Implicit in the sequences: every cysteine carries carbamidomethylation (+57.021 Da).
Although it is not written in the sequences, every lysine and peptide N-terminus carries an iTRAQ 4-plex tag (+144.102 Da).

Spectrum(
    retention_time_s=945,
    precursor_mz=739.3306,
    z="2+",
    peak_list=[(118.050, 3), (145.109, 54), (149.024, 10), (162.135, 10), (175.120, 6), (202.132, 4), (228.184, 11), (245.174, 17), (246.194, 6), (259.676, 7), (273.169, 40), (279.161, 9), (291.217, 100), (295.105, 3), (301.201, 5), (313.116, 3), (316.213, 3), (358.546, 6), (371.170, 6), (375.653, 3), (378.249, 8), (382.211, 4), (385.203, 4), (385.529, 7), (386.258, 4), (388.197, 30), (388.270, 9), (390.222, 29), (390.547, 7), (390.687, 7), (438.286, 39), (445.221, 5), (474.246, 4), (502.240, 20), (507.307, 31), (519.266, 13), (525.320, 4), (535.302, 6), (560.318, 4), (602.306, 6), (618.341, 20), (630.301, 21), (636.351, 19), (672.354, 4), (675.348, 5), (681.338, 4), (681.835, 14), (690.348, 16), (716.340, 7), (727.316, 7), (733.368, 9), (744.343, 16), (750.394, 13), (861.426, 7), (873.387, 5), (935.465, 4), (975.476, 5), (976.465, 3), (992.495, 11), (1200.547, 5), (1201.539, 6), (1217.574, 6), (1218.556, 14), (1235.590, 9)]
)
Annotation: 291.217 [y1 +K], 438.286 [y2 +F], 273.169 [b1 +Q], 388.197 [b2 +D], 445.221 [b3 +G], 502.240 [b4 +G], 630.301 [b5 +Q], 744.343 [b6 +N], 873.387 [b7 +E], 507.307 [y3-H3PO4], 636.351 [y4-H3PO4], 750.394 [y5-H3PO4], 992.495 [y8-H3PO4], 371.170 [b2-NH3], 727.316 [b6-NH3], 245.174 [a1], 474.246 [a4], 602.306 [a5], 690.348 [prec-H3PO4^2], 145.109 [intact tag]
Possible identities: {"QDGGQNES(ph)FK": "99%"}
PTMs: phosphorylation on S8 | Calculated monoisotopic mass: 1476.6490 Da | Intensity explained: 59% | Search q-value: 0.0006 | Protein's organism: Homo sapiens

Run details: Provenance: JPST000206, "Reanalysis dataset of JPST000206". Source species: Homo sapiens. Quantitative phosphoproteomics comparing a metastatic clone of the colorectal cancer cell line HCT116 with its non-metastatic parent clone. The protease here was trypsin. Instrument used: LTQ Orbitrap Velos.